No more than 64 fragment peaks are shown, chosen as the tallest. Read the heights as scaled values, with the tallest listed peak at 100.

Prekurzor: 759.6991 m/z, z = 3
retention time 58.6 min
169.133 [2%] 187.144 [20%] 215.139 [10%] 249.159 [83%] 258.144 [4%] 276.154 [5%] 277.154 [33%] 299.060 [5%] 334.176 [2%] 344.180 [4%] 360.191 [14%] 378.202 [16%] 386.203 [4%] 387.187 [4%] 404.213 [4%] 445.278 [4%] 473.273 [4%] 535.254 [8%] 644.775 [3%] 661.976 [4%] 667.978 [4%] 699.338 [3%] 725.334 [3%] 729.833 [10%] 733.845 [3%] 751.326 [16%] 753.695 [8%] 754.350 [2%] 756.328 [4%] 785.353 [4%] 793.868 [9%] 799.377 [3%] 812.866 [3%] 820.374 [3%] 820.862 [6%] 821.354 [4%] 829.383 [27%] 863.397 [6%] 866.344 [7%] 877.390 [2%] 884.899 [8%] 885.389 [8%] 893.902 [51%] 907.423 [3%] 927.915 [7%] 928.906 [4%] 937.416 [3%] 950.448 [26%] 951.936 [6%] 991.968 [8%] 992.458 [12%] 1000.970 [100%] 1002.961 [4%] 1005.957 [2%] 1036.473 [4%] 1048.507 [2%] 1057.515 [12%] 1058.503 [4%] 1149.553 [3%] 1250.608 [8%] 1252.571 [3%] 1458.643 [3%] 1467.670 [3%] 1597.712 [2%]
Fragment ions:
* 276.154 = y2
* 404.213 = y3
* 535.254 = y4
* 751.326 = y6
* 866.344 = y7
* 644.775 = y10^2
* 1458.643 = y12
* 729.833 = y12^2
* 793.868 = y13^2
* 829.383 = y14^2
* 893.902 = y15^2
* 950.448 = y16^2
* 1000.970 = y17^2
* 1057.515 = y18^2
* 277.154 = b2
* 378.202 = b3
* 258.144 = y2-H2O
* 386.203 = y3-H2O
* 387.187 = y3-NH3
* 785.353 = y13-NH3^2
* 820.374 = y14-H2O^2
* 820.862 = y14-NH3^2
* 884.899 = y15-H2O^2
* 885.389 = y15-NH3^2
* 991.968 = y17-H2O^2
* 1048.507 = y18-H2O^2
* 360.191 = b3-H2O
* 473.273 = b4-H2O
* 863.397 = b15-NH3^2
* 992.458 = b17-H2O^2
* 249.159 = a2
* 753.695 = parent-H2O^3
* 187.144 = int(LT-CO)
* 215.139 = int(LT)
* 344.180 = int(TIE)
Possible identities:
1. YLTIEAQGIREHDSEMQEK, secure
Modifications: none
Molecular formula: C96H153N27O35S
Calculated monoisotopic mass: 2276.0743 Da
Bond coverage: 13 of 18
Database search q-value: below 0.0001
Organism: Bacillus atrophaeus

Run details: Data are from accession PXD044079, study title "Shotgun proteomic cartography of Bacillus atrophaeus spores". Sample organism: Bacillus atrophaeus ATCC 9372. Recorded for this sample: strain: ATCC 9372; material: spores; extract: SDS-PAGE single band, trypsin digest. Digest: trypsin. Spectra from Q Exactive HF.